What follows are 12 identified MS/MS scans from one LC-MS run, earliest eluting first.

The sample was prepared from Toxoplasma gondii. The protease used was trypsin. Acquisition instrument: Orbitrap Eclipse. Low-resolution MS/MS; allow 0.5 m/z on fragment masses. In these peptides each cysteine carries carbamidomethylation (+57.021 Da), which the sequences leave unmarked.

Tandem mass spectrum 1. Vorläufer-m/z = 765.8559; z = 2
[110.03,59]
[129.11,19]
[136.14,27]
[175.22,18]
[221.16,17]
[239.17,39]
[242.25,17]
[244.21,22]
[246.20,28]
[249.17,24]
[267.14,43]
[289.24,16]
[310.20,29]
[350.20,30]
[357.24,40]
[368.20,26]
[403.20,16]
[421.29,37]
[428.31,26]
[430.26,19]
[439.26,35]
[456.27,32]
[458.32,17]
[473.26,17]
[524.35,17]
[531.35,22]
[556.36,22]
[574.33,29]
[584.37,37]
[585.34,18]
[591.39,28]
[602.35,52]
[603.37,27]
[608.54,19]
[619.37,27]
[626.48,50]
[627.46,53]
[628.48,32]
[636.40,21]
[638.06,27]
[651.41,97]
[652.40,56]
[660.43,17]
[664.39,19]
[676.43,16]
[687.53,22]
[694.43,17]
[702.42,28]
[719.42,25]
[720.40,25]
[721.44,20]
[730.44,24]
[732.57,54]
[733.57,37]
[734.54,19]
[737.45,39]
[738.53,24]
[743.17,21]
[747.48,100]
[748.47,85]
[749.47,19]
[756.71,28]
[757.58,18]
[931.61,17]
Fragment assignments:
175.22  y1+
244.21  b2+
246.20  y2+
430.26  b4+
458.32  y4+
473.26  a5+
687.53  y6+
756.71  p-H2O++
931.61  y8+
Sequence: DQADAVDEKTPDAR
Assignment confidence: very likely, 90%
Formula: C61H99N19O27; Bonds covered: 7 of 13; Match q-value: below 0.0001; Order not fixed by the main ion series: D1-Q2, A3-D4, A5-V6, D7-E8, K9-T10, P11-D12

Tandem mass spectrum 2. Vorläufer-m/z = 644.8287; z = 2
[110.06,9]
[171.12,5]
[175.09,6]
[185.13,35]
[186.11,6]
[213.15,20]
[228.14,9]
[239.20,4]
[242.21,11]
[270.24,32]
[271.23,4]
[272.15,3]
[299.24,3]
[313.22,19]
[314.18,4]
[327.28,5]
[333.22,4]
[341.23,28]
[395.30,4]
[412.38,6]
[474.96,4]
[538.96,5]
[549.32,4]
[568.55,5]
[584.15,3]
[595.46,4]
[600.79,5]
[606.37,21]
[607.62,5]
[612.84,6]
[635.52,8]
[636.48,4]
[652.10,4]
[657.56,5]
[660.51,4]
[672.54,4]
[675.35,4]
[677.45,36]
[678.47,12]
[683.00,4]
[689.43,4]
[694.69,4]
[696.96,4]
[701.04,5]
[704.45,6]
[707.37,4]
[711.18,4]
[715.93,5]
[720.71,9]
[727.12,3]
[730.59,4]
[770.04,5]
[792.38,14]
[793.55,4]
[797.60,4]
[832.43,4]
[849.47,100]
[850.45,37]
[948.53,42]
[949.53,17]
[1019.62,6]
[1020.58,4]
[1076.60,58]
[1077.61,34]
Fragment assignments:
175.09  y1+
185.13  a2+
213.15  b2+
228.14  y2-H2O+
242.21  a3+
270.24  b3+
313.22  a4+
333.22  y3+
341.23  b4+
412.38  a5+
538.96  y12++
549.32  y5+
606.37  y6+
677.45  y7+
678.47  y7+ M+1
792.38  y8+
793.55  y8+ M+1
832.43  y9-NH3+
849.47  y9+
850.45  y9+ M+1
948.53  y10+
949.53  y10+ M+1
1019.62  y11+
1020.58  y11+ M+1
1076.60  y12+
1077.61  y12+ M+1
Sequence: VLGAVGDAGSESAR
Assignment confidence: near certain, 99%
Formula: C52H89N17O21; Bonds covered: 10 of 13; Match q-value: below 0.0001; Order not fixed by the main ion series: V1-L2, S10-E11, S12-A13

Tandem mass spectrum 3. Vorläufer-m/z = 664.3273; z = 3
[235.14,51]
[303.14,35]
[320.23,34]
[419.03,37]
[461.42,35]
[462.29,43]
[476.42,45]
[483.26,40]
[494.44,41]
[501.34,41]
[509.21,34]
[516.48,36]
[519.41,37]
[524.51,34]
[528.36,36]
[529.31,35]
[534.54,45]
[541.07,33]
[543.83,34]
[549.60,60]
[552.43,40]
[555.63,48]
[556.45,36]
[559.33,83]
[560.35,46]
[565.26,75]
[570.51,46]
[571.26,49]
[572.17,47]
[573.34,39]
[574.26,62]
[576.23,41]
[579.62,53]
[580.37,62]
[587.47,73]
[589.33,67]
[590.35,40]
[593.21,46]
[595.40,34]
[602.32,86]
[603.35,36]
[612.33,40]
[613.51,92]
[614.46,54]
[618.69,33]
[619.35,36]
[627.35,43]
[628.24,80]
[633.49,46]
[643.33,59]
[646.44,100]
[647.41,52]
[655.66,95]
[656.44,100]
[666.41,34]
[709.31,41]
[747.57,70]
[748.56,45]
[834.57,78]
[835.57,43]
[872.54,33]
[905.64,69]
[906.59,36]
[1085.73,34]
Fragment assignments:
462.29  y4+
559.33  y5+
579.62  b12++
646.44  y6+
647.41  y6+ M+1
747.57  y7+
834.57  y8+
835.57  y8+ M+1
905.64  y9+
906.59  y9+ M+1
Sequence: ETPSQASVSAQASTSPVTSR
Assignment confidence: very likely, 90%
Formula: C80H135N25O34; Bonds covered: 6 of 19; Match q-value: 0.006; Order not fixed by the main ion series: E1-Q11, V17-R20

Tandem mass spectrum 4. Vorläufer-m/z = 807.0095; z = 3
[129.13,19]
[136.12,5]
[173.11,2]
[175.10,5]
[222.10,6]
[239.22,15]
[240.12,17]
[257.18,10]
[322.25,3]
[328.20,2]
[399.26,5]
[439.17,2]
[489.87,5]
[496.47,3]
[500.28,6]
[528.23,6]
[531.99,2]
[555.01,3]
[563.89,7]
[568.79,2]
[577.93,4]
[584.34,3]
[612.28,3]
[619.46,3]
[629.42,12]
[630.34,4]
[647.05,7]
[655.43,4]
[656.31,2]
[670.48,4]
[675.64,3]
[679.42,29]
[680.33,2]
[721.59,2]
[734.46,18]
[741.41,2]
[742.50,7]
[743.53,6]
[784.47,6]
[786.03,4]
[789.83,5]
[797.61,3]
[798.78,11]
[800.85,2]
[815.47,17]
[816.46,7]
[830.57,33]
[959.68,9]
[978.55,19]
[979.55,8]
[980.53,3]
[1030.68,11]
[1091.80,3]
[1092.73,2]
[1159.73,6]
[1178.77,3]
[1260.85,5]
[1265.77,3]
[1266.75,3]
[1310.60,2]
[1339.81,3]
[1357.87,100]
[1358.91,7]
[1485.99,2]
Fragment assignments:
136.12  imm. Y
173.11  b2+
175.10  y1+
399.26  y3+
489.87  y7++
496.47  b9++
500.28  y4+
577.93  b10++
629.42  y5+
630.34  y5+ M+1
721.59  b13++
815.47  y6+
816.46  y6+ M+1
978.55  y7+
979.55  y7+ M+1
1091.80  y8+
1092.73  y8+ M+1
1178.77  y9+
1265.77  y10+
1266.75  y10+ M+1
1310.60  b12-H2O+
Sequence: ATSM[Oxidation]DHGM[Oxidation]QYSSIYWETSHR
Assignment confidence: near certain, 99%
Formula: C102H147N29O36S2; Bonds covered: 11 of 19; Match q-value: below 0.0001; Order not fixed by the main ion series: A1-T2, S3-Q9, S18-H19

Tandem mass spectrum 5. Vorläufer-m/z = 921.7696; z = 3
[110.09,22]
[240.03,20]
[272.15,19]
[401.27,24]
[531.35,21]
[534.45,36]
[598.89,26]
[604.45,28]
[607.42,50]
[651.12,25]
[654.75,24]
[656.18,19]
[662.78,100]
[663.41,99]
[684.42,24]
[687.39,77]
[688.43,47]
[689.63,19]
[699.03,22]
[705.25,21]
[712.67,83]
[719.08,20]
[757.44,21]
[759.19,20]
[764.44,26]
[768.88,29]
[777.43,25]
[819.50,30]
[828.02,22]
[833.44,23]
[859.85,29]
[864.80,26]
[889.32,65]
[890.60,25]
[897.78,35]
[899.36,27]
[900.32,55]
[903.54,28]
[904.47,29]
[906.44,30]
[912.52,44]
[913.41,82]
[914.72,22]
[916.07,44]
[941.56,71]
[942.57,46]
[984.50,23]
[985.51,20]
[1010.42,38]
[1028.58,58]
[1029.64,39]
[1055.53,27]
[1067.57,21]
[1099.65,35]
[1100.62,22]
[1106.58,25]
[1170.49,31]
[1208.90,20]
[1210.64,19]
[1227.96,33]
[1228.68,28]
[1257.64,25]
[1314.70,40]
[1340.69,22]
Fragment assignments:
110.09  imm. H
531.35  y5+
534.45  b9++
598.89  b10++
662.78  b11++
712.67  b12++
757.44  y7+
768.88  b13++
819.50  y22+++
906.44  y17++
916.07  p-H2O+++
941.56  y9+
942.57  y9+ M+1
1028.58  y10+
1029.64  y10+ M+1
1067.57  b9+
1099.65  y11+
1100.62  y11+ M+1
1210.64  y12-NH3+
1228.68  y22++
1257.64  b23-H2O++
1340.69  y13+
Sequence: LGHCRPCADEQVLQASPSPEVAEGR
Assignment confidence: near certain, 99%
Formula: C113H183N37O40S2; Bonds covered: 12 of 24; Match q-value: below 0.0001; Order not fixed by the main ion series: L1-H3, C4-A8, P17-S18, P19-E20, V21-R25

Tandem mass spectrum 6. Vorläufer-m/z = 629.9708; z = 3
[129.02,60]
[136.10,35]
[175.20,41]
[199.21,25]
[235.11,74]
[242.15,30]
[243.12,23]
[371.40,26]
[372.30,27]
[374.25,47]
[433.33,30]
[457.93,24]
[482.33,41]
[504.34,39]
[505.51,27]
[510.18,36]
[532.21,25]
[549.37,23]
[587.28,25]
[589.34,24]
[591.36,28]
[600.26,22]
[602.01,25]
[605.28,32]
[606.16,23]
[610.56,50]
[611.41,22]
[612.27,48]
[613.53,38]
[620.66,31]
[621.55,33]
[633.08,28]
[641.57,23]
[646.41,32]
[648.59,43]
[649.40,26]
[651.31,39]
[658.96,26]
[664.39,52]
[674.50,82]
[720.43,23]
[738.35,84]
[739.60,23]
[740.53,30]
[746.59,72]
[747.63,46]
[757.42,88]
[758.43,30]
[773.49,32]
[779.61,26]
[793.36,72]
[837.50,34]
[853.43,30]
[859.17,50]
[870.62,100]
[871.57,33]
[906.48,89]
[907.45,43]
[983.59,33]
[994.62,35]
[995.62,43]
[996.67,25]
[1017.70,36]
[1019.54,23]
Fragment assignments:
175.20  y1+
433.33  y4+
482.33  b5+
504.34  y5+
610.56  b13-H2O++
612.27  y12++
651.31  y6+
720.43  y7-H2O+
738.35  y7+
739.60  y15++
837.50  y8+
1019.54  y10-NH3+
Sequence: QAPNAPSVSQAVSM[Oxidation]ASGNR
Assignment confidence: near certain, 99%
Formula: C75H126N26O29S; Bonds covered: 9 of 18; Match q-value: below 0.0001; Order not fixed by the main ion series: Q1-N4, P6-S7, V8-A11, S16-N18

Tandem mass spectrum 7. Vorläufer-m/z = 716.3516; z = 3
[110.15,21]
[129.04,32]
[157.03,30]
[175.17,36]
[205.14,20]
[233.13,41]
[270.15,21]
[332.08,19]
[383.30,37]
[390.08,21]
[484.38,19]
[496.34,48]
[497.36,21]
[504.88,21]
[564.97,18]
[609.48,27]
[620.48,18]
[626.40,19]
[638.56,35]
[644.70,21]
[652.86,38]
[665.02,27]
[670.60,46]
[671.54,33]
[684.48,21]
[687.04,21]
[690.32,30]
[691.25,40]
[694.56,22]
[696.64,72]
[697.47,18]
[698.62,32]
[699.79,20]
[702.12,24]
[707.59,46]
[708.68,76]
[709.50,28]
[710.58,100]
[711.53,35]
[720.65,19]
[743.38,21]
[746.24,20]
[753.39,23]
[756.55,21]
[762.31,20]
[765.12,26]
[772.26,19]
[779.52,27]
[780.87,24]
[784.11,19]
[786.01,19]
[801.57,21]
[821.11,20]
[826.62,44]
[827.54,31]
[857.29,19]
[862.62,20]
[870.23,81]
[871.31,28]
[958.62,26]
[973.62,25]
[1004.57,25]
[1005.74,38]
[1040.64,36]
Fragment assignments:
110.15  imm. H
175.17  y1+
205.14  a2+
233.13  b2+
332.08  b3+
383.30  y3+
496.34  y4+
497.36  y4+ M+1
609.48  y5+
652.86  b12++
696.64  y6+
697.47  y6+ M+1
710.58  p-H2O+++
826.62  b15++
958.62  y8+
1004.57  b9+
Sequence: TMVYHTTGLANDM[Oxidation]SLIAHR
Assignment confidence: near certain, 99%
Formula: C91H147N27O29S2; Bonds covered: 10 of 18; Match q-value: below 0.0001; Order not fixed by the main ion series: T1-M2, Y4-L9, A10-N11, A17-H18

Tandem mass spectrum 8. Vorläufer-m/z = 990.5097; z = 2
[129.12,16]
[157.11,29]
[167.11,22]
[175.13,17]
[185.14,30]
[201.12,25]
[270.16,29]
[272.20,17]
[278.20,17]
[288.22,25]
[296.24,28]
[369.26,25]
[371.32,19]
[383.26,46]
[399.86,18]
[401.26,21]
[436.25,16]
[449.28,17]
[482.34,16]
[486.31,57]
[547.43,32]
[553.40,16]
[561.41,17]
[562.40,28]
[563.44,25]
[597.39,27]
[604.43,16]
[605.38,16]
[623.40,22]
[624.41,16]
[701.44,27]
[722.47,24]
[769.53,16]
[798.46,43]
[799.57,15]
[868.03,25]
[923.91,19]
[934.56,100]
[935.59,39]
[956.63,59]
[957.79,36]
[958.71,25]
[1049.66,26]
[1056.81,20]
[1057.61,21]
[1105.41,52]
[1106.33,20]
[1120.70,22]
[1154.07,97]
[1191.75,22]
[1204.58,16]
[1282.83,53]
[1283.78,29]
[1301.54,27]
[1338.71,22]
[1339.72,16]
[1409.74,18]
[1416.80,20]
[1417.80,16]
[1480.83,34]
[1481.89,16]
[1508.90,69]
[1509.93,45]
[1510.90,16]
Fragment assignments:
129.12  y1-H2O+
201.12  b2+
270.16  b3-H2O+
288.22  b3+
371.32  y3-H2O+
383.26  b4-H2O+
401.26  b4+
482.34  b5-H2O+
486.31  y4+
553.40  b6-H2O+
605.38  y5-H2O+
623.40  y5+
722.47  y6+
934.56  y8+
935.59  y8+ M+1
1049.66  y9+
1120.70  y10+
1191.75  y11+
1338.71  y12+
1409.74  y13+
1480.83  y14+
1481.89  y14+ M+1
Sequence: SLSLVAAM[Oxidation]AADPDVHPELK
Assignment confidence: near certain, 99%
Formula: C86H142N22O29S; Bonds covered: 13 of 18; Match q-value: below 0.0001; Order not fixed by the main ion series: S1-L2, P12-D13, P16-K19

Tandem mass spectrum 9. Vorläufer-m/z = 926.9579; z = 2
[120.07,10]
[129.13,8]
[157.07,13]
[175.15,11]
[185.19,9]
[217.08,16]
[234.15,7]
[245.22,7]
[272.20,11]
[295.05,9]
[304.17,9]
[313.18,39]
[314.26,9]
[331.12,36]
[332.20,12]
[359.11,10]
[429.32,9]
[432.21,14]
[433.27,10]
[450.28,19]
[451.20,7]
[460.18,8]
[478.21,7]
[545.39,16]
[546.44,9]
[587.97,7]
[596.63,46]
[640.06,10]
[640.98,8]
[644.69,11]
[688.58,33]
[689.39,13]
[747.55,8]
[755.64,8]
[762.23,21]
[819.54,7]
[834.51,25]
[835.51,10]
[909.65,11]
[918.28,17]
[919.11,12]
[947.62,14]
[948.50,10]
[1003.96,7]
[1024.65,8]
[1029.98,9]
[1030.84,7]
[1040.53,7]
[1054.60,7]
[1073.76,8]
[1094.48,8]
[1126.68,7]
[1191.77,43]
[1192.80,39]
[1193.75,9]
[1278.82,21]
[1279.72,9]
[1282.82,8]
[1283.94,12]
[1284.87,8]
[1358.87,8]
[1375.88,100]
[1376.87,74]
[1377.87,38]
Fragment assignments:
120.07  imm. F
157.07  y1-H2O+
175.15  y1+
217.08  b2+
304.17  y2+
313.18  b3-H2O+
331.12  b3+
432.21  y3+
450.28  a4+
460.18  b4-H2O+
478.21  b4+
545.39  y4+
596.63  y10++
640.06  y11++
688.58  y12++
747.55  y6+
762.23  y13++
834.51  y7+
835.51  y7+ M+1
918.28  p-H2O++
947.62  y8+
948.50  y8+ M+1
1094.48  y9+
1191.77  y10+
1192.80  y10+ M+1
1278.82  y11+
1279.72  y11+ M+1
1358.87  y12-NH3+
1375.88  y12+
1376.87  y12+ M+1
Sequence: ESNFPSPFLSSDLKER
Assignment confidence: near certain, 99%
Formula: C82H125N21O28; Bonds covered: 13 of 15; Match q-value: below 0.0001; Order not fixed by the main ion series: E1-S2, S11-D12

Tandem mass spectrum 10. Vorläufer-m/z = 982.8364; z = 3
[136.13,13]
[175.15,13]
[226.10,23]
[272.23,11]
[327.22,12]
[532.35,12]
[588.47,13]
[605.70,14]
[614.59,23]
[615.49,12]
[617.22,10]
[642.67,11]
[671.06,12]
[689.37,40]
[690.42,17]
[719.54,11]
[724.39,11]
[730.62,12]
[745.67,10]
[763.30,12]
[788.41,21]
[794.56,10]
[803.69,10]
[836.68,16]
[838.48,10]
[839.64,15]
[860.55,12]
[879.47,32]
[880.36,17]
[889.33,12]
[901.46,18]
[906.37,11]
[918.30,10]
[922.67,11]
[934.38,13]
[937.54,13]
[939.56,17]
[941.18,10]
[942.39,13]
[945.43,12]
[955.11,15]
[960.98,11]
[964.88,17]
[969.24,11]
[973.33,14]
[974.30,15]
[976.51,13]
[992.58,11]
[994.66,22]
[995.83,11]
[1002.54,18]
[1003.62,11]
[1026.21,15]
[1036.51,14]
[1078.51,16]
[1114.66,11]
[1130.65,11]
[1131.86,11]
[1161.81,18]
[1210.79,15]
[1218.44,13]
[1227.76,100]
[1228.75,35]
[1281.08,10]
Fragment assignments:
136.13  imm. Y
175.15  y1+
272.23  y3-NH3+
588.47  y6+
614.59  y12++
671.06  y13++
689.37  y7+
690.42  y7+ M+1
788.41  y8+
836.68  b9+
839.64  y16++
860.55  b18++
901.46  y9+
973.33  b20++
976.51  b11-H2O+
994.66  b11+
995.83  b11+ M+1
1002.54  y10+
1003.62  y10+ M+1
1130.65  y11+
1227.76  y12+
1228.75  y12+ M+1
Sequence: SLGVGSHVVSASTSSYSLPQTLVTNNAGGR
Assignment confidence: very likely, 90%
Formula: C124H204N38O45; Bonds covered: 12 of 29; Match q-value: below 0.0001; Order not fixed by the main ion series: S1-V9, S10-A11, S12-S14, S15-S17, N25-G29

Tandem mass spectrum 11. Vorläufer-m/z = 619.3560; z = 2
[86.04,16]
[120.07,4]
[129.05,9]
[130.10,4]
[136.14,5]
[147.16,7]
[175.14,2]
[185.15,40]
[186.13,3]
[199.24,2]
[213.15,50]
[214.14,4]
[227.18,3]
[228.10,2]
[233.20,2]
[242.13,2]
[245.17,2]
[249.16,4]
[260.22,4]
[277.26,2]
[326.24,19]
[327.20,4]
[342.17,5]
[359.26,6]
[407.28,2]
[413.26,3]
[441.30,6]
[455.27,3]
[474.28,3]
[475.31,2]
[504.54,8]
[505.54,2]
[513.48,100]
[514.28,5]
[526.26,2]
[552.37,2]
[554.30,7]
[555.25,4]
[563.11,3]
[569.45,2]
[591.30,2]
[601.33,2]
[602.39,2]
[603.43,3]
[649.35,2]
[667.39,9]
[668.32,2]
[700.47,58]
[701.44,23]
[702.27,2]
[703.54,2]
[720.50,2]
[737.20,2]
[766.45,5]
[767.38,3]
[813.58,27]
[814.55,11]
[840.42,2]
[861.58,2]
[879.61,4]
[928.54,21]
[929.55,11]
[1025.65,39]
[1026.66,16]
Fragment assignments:
129.05  y1-H2O+
147.16  y1+
185.15  a2+
213.15  b2+
242.13  y2-H2O+
260.22  y2+
359.26  y3+
474.28  y4+
504.54  y9-H2O++
513.48  y9++
603.43  y5+
700.47  y6+
701.44  y6+ M+1
813.58  y7+
814.55  y7+ M+1
861.58  b8-H2O+
879.61  b8+
928.54  y8+
929.55  y8+ M+1
1025.65  y9+
1026.66  y9+ M+1
Sequence: LVPDLPEDVLK
Assignment confidence: near certain, 99%
Formula: C57H96N12O18; Bonds covered: 9 of 10; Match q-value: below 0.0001; Order not fixed by the main ion series: L1-V2

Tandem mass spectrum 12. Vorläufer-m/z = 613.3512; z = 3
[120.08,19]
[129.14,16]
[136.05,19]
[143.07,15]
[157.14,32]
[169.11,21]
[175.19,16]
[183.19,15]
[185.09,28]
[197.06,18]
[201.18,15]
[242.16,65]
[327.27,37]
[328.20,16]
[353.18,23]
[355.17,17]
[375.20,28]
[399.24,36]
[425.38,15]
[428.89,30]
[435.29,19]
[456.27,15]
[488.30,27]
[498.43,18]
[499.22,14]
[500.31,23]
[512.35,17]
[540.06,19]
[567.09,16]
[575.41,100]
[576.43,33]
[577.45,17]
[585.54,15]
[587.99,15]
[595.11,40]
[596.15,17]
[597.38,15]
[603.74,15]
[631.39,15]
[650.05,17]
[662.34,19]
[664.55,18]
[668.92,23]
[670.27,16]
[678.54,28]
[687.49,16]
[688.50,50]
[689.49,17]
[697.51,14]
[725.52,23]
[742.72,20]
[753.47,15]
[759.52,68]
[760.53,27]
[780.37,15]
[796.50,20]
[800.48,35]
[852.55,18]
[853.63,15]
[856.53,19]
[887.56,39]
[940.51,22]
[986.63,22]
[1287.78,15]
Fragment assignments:
157.14  y1-H2O+ or a2+
175.19  y1+
185.09  b2+
242.16  b3+
327.27  a4+
355.17  b4+
375.20  y3+
488.30  y4+
567.09  b12-H2O++
575.41  y5+
576.43  y5+ M+1
688.50  y6+
689.49  y6+ M+1
725.52  a8+
742.72  y14++
753.47  b8+
759.52  y7+
760.53  y7+ M+1
852.55  b9+
887.56  y8+
986.63  y9+
1287.78  y12+
Sequence: ALGLPVSDVVQAISIAER
Assignment confidence: near certain, 99%
Formula: C81H140N22O26; Bonds covered: 13 of 17; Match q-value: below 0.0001; Order not fixed by the main ion series: A1-L2, P5-V6, S7-D8, A16-E17